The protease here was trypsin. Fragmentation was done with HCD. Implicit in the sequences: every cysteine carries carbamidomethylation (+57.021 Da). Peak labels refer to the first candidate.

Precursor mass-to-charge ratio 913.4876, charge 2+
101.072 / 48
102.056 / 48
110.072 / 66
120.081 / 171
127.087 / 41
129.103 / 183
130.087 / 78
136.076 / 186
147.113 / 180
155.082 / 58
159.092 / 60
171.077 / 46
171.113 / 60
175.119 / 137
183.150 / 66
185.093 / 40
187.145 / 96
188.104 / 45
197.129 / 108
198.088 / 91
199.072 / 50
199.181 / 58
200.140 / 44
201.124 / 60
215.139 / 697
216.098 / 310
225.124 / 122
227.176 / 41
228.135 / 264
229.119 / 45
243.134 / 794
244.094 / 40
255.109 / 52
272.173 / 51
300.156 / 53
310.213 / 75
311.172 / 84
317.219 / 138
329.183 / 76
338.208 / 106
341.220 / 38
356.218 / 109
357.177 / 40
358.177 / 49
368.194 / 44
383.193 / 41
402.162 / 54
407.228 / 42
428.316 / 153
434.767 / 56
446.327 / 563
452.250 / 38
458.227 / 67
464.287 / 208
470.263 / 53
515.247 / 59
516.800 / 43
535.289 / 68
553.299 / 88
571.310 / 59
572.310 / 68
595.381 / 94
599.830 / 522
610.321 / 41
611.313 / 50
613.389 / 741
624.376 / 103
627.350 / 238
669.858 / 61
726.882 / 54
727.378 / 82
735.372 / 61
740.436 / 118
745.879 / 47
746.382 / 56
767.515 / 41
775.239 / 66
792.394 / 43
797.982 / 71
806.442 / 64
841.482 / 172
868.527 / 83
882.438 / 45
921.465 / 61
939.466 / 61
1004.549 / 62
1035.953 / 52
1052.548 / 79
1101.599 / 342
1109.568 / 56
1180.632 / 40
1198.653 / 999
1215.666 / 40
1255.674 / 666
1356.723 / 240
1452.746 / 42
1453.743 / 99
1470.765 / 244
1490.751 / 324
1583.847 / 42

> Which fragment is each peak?
147.113 y1; 317.219 y3; 464.287 y4; 627.350 y5; 740.436 y6; 841.482 y7; 1004.549 y8; 1101.599 y9; 1198.653 y10; 599.830 y10 2+; 1255.674 y11; 1356.723 y12; 1470.765 y13; 1583.847 y14; 243.134 b2; 356.218 b3; 470.263 b4; 571.310 b5; 129.103 y1-H2O; 130.087 y1-NH3; 1180.632 y10-H2O; 669.858 y12-H2O 2+; 1452.746 y13-H2O; 1453.743 y13-NH3; 726.882 y13-H2O 2+; 727.378 y13-NH3 2+; 225.124 b2-H2O; 338.208 b3-H2O; 452.250 b4-H2O; 553.299 b5-H2O; 610.321 b6-H2O; 102.056 a1; 215.139 a2; 127.087 GP-CO internal; 155.082 GP internal; 171.113 GI internal; 188.104 NT-CO internal; 198.088 NT-H2O internal; 199.181 LI-CO internal; 200.140 IN-CO internal; 216.098 NT internal; 227.176 LI internal; 228.135 IN internal; 311.172 INT-H2O internal; 329.183 INT internal; 341.220 LIN internal; 358.177 PPY internal; 572.310 PPYTL internal; 735.372 PPYTLY internal; 120.081 F immonium; 136.076 Y immonium

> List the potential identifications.
ELINTGPPYTLYFGIK (prob. 99%)